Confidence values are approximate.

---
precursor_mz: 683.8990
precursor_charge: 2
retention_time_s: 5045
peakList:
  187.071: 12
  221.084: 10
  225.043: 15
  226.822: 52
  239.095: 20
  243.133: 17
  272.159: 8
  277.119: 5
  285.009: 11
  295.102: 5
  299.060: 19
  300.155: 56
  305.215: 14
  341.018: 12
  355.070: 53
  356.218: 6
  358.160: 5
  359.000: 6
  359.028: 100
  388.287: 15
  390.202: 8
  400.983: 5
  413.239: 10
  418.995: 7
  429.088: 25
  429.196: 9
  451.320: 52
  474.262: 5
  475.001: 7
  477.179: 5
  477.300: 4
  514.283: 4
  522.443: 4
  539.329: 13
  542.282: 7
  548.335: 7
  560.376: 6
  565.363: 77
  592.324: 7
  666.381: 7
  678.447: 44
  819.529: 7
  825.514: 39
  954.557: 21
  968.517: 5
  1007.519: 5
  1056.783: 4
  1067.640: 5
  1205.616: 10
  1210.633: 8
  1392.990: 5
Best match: DAILEFLNK(+304.21) 99%
Chemical formula: C57[13C]7H104N12[15N]2O18
Calculated monoisotopic mass: 1365.7829 Da
Mass error: +0.4 ppm
Bond coverage: 7 of 8
From protein: Thioredoxin (B9G79_06925, A0A1Z3N778)
Residues: 98-106
Precursor neutral mass: 1365.783 Da
Order taken from the database: D1-A2
Explained peaks: 187.071 b2, 272.159 a3, 300.155 b3, 305.215 intact tag, 356.218 internal ILE, 390.202 internal LEF, 413.239 b4, 451.320 y1, 514.283 a5, 542.282 b5, 548.335 y2-NH3, 565.363 y2, 678.447 y3, 825.514 y4, 954.557 y5, 1067.640 y6

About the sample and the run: The digesting enzyme was trypsin. Instrument = Orbitrap Fusion Lumos.